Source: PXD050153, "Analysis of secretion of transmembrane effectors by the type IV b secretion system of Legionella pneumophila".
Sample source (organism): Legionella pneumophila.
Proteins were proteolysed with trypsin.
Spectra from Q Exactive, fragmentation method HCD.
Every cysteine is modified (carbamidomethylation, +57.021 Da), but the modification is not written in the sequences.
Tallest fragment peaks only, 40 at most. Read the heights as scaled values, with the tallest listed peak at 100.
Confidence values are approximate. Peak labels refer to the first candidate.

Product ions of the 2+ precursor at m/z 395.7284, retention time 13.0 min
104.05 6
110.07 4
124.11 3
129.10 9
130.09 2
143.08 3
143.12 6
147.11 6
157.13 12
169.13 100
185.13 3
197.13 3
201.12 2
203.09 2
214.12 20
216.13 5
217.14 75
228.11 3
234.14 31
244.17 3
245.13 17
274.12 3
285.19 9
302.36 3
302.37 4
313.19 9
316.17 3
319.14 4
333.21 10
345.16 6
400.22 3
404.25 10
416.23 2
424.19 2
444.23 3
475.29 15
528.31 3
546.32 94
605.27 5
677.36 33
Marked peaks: {"y_1 +K": 147.11, "y_2 +S": 234.14, "y_3 +V": 333.21, "y_4 +A": 404.25, "y_5 +A": 475.29, "y_6 +A": 546.32, "y_7 +M": 677.36, "b_2 +LM": 245.13, "b_3 +A": 316.17, "y_1-H2O": 129.10, "y_1-NH3": 130.09, "y_2-H2O": 216.13, "y_6-H2O": 528.31, "a_2": 217.14, "int. AA": 143.08, "int. MA": 203.09, "int. AAA": 214.12, "int. MAA": 274.12, "int. AAAV": 313.19, "int. MAAA": 345.16, "imm(M)": 104.05}
Proposed sequence: LMAAAVSK, probability 99%
Formula: C34H63N9O10S | Precursor mass error: +0.5 ppm | Cleavages seen: 7 of 7 | Source protein: Small ribosomal subunit protein uS3 (rpsC, Q5ZYN7) | Neutral mass: 789.442 Da